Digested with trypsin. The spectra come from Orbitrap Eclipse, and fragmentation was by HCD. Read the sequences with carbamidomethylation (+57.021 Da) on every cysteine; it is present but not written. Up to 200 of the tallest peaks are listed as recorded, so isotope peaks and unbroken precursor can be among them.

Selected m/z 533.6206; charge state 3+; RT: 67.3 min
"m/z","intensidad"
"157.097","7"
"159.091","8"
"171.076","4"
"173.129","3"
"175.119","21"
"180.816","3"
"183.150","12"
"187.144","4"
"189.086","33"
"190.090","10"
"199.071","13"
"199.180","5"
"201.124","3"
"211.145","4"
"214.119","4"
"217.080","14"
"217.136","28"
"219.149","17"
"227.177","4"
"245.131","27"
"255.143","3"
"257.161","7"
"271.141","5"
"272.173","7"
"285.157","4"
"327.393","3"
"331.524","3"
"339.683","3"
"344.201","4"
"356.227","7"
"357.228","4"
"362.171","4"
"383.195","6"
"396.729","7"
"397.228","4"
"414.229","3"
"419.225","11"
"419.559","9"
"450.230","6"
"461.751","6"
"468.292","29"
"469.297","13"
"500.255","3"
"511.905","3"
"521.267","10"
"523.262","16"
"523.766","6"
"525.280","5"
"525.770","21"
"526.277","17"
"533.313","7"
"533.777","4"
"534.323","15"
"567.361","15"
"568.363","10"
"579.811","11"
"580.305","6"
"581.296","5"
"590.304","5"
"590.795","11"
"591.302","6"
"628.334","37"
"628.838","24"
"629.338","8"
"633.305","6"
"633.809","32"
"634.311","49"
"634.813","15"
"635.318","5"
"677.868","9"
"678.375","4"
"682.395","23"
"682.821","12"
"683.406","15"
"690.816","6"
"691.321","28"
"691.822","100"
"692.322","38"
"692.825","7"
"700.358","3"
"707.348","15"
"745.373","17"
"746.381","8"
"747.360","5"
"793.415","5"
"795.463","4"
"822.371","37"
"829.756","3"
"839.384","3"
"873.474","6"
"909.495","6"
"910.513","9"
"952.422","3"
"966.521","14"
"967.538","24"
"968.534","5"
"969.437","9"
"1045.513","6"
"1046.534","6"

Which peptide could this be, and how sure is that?
MLVPIGDKPSSIADR
Match probability: 0.99
Also possible: none in contention

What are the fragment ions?
175.119 y(1)+; 217.136 a(2)+; 245.131 b(2)+; 344.201 b(3)+; 419.225 b(8)-NH3++; 523.262 y(10)++; 523.766 y(10)++ isotope; 579.811 y(11)++; 628.334 y(12)++; 628.838 y(12)++ isotope; 629.338 y(12)++ 2nd isotope; 677.868 y(13)++; 678.375 y(13)++ isotope; 745.373 y(7)+; 746.381 y(7)+ isotope; 873.474 y(8)+; 1045.513 y(10)+

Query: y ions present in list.
y1, y7, y8, y10, y11, y12 and y13.

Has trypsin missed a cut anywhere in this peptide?
None present.

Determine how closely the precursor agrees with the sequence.
Calc. m/z 533.6239, error -6.1 ppm.